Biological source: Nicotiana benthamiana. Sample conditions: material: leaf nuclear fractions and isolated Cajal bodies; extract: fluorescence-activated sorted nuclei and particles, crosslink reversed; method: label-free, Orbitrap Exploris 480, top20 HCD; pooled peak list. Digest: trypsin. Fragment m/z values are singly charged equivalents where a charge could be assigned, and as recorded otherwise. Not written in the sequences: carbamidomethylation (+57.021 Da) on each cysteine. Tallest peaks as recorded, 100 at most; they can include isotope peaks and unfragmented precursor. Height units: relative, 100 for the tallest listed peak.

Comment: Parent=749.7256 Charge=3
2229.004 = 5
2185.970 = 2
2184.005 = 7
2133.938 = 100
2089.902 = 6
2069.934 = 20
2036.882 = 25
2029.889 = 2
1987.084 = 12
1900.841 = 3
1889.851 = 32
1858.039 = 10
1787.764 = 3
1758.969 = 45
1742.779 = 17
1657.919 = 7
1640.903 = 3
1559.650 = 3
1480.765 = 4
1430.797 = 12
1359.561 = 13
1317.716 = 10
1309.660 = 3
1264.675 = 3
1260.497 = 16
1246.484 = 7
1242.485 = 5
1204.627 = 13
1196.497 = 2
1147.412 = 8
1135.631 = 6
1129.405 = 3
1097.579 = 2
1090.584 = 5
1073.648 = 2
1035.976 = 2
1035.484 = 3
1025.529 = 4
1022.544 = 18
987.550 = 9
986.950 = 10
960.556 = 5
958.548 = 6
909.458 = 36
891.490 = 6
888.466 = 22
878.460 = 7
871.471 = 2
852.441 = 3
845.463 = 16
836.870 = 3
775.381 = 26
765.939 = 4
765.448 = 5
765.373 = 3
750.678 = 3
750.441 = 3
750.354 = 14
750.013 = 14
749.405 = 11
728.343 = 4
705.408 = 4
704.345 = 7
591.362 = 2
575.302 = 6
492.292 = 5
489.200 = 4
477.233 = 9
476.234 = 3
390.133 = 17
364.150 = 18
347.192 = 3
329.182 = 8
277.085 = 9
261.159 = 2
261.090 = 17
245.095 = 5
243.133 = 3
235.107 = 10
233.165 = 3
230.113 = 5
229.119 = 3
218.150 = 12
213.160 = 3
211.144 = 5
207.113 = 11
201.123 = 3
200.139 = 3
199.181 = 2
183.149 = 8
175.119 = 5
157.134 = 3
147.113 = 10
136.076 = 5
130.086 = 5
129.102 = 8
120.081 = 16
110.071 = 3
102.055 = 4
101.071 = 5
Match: (ac)-AM(ox)EVTQVLLNAQSVDSTVRK (confident)
Formula: C94H163N27O34S | Calculated mass: 2246.1576 Da | Mass error: -1.2 ppm | Intensity explained: 23% | Cleavages seen: 10 of 19 | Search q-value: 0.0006 | Precursor neutral mass: 2246.155 Da
Peaks accounted for:
- y16, 1758.969
- b3, 390.133
- b2, 261.090
- y11, 1204.627
- y13, 1430.797
- y18, 1987.084
- y12, 1317.716
- y1, 147.113
- y17, 1858.039
- y1-18, 129.102
- int. VTQ, 329.182
- y15, 1657.919
- y8, 891.490
- y10, 1090.584
- y1-17, 130.086
- immonium Q, 101.071
- b9-18, 1025.529
- b4, 489.200
- immonium E, 102.055
- y15-17, 1640.903
- y16-17^2, 871.471